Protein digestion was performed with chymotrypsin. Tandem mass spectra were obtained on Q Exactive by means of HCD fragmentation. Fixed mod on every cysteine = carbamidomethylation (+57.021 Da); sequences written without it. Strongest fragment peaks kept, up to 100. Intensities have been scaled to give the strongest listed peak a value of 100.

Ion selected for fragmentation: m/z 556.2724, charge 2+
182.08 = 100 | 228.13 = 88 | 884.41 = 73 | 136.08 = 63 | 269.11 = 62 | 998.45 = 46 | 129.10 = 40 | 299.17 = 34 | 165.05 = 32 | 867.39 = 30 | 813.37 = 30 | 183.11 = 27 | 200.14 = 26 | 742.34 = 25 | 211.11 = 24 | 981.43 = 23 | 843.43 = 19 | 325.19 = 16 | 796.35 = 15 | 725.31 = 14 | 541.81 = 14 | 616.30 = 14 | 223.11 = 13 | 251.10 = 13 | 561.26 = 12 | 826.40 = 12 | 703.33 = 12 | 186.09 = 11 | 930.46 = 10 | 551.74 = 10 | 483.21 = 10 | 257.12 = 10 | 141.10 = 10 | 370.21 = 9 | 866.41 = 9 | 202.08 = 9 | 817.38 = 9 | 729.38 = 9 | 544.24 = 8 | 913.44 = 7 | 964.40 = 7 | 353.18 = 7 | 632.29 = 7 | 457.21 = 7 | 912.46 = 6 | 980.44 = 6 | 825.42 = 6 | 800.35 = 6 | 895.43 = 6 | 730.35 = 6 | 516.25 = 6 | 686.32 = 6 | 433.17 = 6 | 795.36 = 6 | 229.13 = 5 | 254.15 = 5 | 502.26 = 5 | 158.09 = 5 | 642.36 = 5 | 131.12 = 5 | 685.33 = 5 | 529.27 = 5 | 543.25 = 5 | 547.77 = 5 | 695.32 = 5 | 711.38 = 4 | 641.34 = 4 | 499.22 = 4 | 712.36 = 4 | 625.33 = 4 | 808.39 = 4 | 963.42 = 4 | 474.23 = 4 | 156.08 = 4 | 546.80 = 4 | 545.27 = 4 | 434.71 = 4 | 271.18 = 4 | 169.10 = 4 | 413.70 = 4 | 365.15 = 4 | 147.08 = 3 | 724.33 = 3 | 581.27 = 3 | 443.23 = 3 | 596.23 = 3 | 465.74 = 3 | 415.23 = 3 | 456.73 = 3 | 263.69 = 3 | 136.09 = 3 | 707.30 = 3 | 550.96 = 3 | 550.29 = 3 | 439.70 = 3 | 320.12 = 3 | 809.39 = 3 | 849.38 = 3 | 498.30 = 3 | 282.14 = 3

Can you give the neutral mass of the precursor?
By the relation M = (m/z − 1.00728) × 2, M is 1110.530 Da.

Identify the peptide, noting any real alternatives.
#1 INAAKGSSNSY | 0.99

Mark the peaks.
imm(Y) 136.08, int. NA-CO 158.09, y1 182.08, int. NA 186.09, a2 200.14, int. SN 202.08, b2-NH3 211.11, b2 228.13, y2-H2O 251.10, int. NAA 257.12, y2 269.11, a3 271.18, b3-NH3 282.14, b3 299.17, b4-NH3 353.18, y3-H2O 365.15, b4 370.21, b9-NH3++ 413.70, b10-H2O++ 456.73, b10++ 465.74, b5 498.30, y6-H2O 596.23, b7-NH3 625.33, b7 642.36, b8-H2O 711.38, b8-NH3 712.36, y7-H2O 724.33, y7-NH3 725.31, b8 729.38, y7 742.34, y8-H2O 795.36, y8-NH3 796.35, y8 813.37, b9-H2O 825.42, b9-NH3 826.40, b9 843.43, y9-H2O 866.41, y9-NH3 867.39, y9 884.41, b10-H2O 912.46, b10-NH3 913.44, b10 930.46, y10-H2O 980.44, y10-NH3 981.43, y10 998.45

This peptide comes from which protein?
Small ribosomal subunit protein uS7 (RPS5, P46782), residues 178 to 188.

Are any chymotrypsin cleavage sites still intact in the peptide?
Zero missed sites.